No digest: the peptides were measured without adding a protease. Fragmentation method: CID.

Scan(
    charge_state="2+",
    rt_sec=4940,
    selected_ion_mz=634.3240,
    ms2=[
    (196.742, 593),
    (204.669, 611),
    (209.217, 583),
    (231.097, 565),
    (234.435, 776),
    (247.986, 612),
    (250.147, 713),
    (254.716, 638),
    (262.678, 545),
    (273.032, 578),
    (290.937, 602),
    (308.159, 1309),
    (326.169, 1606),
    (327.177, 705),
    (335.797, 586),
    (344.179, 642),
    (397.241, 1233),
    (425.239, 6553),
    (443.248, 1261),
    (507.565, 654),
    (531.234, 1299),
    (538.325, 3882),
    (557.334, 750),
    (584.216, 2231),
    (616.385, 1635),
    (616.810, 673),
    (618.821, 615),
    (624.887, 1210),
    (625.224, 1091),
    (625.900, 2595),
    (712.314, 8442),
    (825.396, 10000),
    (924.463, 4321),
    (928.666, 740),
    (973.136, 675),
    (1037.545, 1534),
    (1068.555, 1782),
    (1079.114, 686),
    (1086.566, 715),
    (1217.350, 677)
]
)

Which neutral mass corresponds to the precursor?
By the relation M = (m/z − 1.00728) × 2, M is 1266.633 Da.

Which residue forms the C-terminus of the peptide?
Y = tyrosine.

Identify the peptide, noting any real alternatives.
ETIVLKEGSEY (almost certain, 99%)

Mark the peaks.
231.10 b2, 326.17 b3-H2O, 344.18 b3, 425.24 b4-H2O, 443.25 b4, 538.33 b5-H2O, 584.22 y5, 712.31 y6, 825.40 y7, 924.46 y8, 1037.55 y9, 1068.56 b10-H2O, 1086.57 b10

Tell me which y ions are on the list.
y5, y6, y7, y8 and y9.

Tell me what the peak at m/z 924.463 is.
m/z: 924.463 | Ion: y8 | Description: the last 8 residues (VLKEGSEY), charge 1+

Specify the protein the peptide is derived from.
Rho GDP-dissociation inhibitor 2 (ARHGDIB, P52566), residues 97 to 107.

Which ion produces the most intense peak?
At m/z 825.396: y7, corresponding to the last 7 residues (LKEGSEY), charge 1+.